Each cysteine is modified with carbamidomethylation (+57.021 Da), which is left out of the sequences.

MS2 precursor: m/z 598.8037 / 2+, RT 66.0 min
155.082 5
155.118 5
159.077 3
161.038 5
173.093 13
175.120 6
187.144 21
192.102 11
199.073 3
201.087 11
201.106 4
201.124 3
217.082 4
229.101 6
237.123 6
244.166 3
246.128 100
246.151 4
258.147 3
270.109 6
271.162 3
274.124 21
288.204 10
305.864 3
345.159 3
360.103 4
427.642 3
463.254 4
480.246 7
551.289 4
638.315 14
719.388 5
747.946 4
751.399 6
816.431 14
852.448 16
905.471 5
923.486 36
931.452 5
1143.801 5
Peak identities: y4 (480.246); y5 (551.289); y6 (638.315); y7 (751.399); y8 (852.448); y9 (923.486); b2 (274.124); b3 (345.159); y2-H2O (258.147); y9-H2O (905.471); a2 (246.128); int AT-H2O (155.082); int SA (159.077); int AT (173.093); int IS (201.124)
Rank 1: CIATISAGFEK
ID confidence: 0.99
Modifications: only the fixed ones | Formula: C52H85N13O17S | Theoretical neutral mass: 1195.5907 Da | Intensity explained: 61% | Backbone bonds with an ion: 6 of 10 | Order taken from the database: C1-I2, G8-K11

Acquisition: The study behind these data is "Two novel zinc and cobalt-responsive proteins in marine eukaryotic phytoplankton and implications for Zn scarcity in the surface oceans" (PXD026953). The sample: organism: Thalassiosira pseudonana; strain: CCMP1335; material: whole cells; treatment: cobalt added (no zinc); time: log phase; medium: EDTA-buffered trace metal seawater medium. Enzyme: trypsin. Acquisition instrument: Q Exactive.